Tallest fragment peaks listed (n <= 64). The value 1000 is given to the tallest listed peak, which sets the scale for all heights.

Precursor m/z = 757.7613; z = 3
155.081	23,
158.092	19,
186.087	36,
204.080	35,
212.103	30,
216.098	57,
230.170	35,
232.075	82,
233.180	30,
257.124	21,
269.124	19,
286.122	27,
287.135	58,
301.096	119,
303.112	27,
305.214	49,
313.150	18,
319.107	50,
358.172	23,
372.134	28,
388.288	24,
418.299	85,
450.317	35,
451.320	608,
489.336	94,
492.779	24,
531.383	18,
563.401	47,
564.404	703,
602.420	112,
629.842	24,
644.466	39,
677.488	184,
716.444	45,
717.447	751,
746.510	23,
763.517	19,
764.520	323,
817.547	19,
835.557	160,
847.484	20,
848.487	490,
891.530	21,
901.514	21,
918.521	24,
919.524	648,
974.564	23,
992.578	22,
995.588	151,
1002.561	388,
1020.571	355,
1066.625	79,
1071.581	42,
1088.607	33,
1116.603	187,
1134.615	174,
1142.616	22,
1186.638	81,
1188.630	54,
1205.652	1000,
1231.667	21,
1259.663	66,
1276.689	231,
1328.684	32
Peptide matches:
1. [TMTpro]-LALDMATNAAC[Carbamidomethyl]ASLLK[TMTpro] [99%]
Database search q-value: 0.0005
Source protein: Osteoclast-stimulating factor 1 (Ostf1, Q6P686)
Position in protein: 175-190
Order taken from the database: none
Annotation: 158.09 = int. NA-CO, 186.09 = int. NA, 204.08 = int. AC[Carbamidomethyl]-CO, 216.10 = int. TN, 232.08 = int. AC[Carbamidomethyl], 257.12 = int. NAA, 269.12 = int. ATN-H2O, 287.14 = int. ATN, 301.10 = int. C[Carbamidomethyl]AS-H2O, 303.11 = int. AAC[Carbamidomethyl], 305.21 = whole tag, 319.11 = int. C[Carbamidomethyl]AS, 358.17 = int. ATNA, 418.30 = b1, 451.32 = y1, 489.34 = b2, 564.40 = y2, 602.42 = b3, 677.49 = y3, 717.45 = b4, 746.51 = y4-H2O, 764.52 = y4, 817.55 = y5-H2O, 835.56 = y5, 848.49 = b5, 891.53 = a6, 901.51 = b6-H2O, 919.52 = b6, 992.58 = a7, 995.59 = y6, 1002.56 = b7-H2O, 1020.57 = b7, 1066.63 = y7, 1116.60 = b8-H2O, 1134.62 = b8, 1188.63 = b9-NH3, 1205.65 = b9, 1259.66 = b10-NH3, 1276.69 = b10

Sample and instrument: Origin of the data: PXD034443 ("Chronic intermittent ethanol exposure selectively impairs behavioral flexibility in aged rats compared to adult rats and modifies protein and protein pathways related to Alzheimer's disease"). Organism of origin: Rattus norvegicus. The peptides result from digestion with trypsin. Acquisition instrument: Q Exactive HF.